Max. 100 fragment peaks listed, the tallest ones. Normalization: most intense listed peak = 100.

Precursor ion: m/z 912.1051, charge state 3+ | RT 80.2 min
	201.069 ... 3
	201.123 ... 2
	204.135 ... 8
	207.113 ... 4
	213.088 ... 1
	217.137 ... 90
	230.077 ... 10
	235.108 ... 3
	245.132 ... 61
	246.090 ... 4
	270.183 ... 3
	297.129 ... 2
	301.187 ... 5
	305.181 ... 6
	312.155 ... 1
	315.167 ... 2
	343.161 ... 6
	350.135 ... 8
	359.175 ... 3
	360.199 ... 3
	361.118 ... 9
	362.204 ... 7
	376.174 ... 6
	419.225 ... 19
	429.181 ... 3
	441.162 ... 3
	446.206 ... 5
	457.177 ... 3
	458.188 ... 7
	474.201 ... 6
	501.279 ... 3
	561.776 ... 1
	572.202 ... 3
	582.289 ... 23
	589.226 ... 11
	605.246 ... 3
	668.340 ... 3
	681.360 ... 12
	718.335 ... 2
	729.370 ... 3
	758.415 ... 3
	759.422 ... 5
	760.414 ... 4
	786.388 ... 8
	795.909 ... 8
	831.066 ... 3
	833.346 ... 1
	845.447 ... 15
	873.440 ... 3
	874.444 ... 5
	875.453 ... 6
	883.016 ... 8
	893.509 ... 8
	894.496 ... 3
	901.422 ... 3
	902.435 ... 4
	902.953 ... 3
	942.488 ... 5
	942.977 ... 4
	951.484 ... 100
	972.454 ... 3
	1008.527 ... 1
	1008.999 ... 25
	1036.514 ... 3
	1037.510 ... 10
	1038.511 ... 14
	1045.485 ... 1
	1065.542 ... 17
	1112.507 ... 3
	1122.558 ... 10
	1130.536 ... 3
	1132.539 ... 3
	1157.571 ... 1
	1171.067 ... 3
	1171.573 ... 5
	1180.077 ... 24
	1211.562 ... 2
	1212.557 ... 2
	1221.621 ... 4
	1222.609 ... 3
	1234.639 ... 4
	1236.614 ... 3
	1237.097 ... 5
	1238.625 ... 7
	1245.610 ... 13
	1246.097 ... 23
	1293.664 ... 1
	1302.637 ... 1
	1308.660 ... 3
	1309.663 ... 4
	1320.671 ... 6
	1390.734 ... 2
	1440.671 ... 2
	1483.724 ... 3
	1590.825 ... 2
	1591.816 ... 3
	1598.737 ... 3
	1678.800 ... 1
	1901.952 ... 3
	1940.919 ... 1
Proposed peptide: MLMN(+0.98)NLDPDVAERPEDLVVYGGTGK (prob. 0.90); or MLMNN(+0.98)LDPDVAERPEDLVVYGGTGK (prob. 0.10)
Precursor error: -2.0 ppm | Explained intensity: 69% | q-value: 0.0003 | Organism: Myxococcus xanthus | Order not shown by the fragments: M1-L2, A11-E12, P14-E15, L17-V18, G24-K25
Annotated peaks for the leading candidate:
204.135: y2
305.181: y3
362.204: y4
419.225: y5
582.289: y6
681.360: y7
893.509: y9
1008.527: y10
1234.639: y12
1390.734: y13
1590.825: y15
795.909: y15++
845.447: y16++
902.953: y17++
1901.952: y18
951.484: y18++
1008.999: y19++
1065.542: y20++
1122.558: y21++
1180.077: y22++
1245.610: y23++
245.132: b2
376.174: b3
605.246: b5
718.335: b6
833.346: b7
942.488: y18-H2O++
942.977: y18-NH3++
1171.067: y22-H2O++
1171.573: y22-NH3++
1237.097: y23-NH3++
217.137: a2
213.088: int. DP
230.077: int. N(+0.98)N
312.155: int. PDV
343.161: int. N(+0.98)NL
361.118: int. MN(+0.98)N
458.188: int. N(+0.98)NLD
474.201: int. LMN(+0.98)N
668.340: int. PDVAER
1591.816: y15 13C

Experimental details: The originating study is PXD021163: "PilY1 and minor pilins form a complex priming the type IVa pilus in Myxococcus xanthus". Species of origin: Myxococcus xanthus DK 1622. Experimental condition: strain: DK1622 derivative. Cleaved with trypsin. Instrument = Q Exactive.